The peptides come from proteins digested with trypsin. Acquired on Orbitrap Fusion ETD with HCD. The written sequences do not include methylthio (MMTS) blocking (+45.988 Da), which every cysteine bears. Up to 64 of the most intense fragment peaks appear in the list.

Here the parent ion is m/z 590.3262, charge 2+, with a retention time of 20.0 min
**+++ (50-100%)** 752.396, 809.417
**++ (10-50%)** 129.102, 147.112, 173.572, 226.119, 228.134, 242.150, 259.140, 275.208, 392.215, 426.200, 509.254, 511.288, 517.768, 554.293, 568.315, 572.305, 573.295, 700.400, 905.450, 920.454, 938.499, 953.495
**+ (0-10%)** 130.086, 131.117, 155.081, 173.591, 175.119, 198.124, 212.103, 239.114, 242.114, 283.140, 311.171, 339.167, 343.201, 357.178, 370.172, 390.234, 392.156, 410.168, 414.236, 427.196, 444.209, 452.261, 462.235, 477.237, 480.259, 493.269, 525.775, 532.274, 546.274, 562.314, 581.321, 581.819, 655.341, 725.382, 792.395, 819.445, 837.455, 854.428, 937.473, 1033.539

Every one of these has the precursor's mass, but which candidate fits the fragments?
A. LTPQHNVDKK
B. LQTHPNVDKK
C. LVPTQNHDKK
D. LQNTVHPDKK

Select B (LQTHPNVDKK).

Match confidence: 99%
Matched peaks:
- 129.102: y1-H2O+
- 130.086: y1-NH3+
- 147.112: y1+
- 242.150: b2+
- 275.208: y2+
- 311.171: int PNV
- 343.201: b3+
- 390.234: y3+
- 426.200: int PNVD
- 452.261: a4+
- 480.259: b4+
- 554.293: int PNVDK
- 581.321: precursor-H2O++
- 581.819: precursor-NH3++
- 700.400: y6+
- 819.445: y7-H2O+
- 837.455: y7+
- 905.450: b8+
- 938.499: y8+
- 1033.539: b9+